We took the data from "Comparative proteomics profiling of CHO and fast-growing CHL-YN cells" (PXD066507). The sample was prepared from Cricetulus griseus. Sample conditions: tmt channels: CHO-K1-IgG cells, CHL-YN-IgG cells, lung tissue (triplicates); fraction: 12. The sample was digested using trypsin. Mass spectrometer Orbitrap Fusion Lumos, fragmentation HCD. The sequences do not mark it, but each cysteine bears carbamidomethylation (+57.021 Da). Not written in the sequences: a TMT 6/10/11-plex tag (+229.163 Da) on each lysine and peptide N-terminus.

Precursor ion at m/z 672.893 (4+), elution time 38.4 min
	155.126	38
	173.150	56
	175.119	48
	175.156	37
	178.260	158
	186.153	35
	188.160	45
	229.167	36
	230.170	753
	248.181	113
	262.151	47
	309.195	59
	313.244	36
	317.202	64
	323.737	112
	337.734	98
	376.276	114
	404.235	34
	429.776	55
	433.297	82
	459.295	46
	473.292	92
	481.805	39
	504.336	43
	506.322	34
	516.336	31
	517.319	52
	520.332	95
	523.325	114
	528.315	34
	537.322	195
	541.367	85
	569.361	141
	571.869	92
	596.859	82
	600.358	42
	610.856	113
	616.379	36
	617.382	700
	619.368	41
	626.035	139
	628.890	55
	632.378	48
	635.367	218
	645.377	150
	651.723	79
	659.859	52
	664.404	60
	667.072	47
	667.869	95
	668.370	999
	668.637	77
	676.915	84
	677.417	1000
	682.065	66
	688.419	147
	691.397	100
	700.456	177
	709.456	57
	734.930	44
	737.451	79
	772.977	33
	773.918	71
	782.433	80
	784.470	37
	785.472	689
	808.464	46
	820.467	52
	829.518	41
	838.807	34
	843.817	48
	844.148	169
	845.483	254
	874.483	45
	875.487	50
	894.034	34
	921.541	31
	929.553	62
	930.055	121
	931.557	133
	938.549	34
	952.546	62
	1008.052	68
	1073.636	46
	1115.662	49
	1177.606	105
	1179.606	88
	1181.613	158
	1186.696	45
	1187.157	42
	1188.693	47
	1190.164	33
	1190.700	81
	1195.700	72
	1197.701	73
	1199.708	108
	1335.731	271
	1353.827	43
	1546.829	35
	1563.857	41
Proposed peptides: {"SKPSSQFDPNKPAPSGK": "99%"}
Modified residues: only the fixed ones
Elemental formula: C109[13C]16H202N26[15N]4O34
Monoisotopic mass: 2687.5418 Da
Share of listed intensity explained: 60%
Bond coverage: 15 of 16
Labelled peaks: 230.170 (whole tag), 309.195 (y4 2+), 317.202 (b1), 337.734 (b2 2+), 376.276 (y1), 429.776 (b4 2+), 433.297 (y2), 473.292 (b5 2+), 520.332 (y3), 528.315 (b6-H2O 2+), 537.322 (b6 2+), 569.361 (internal PNK), 571.869 (y7 2+), 600.358 (y4-NH3), 610.856 (b7 2+), 617.382 (y4), 628.890 (y8 2+), 635.367 (b11 3+), 659.859 (b8-NH3 2+), 668.370 (b8 2+), 668.637 (parent-NH3 4+), 677.417 (y9 2+), 688.419 (y5), 691.397 (b13 3+), 734.930 (y10 2+), 737.451 (internal PNKPA), 773.918 (b10 2+), 785.472 (y6), 808.464 (y11 2+), 952.546 (b11 2+), 1008.052 (y15 2+), 1073.636 (b6), 1335.731 (b8), 1353.827 (y9), 1546.829 (b10)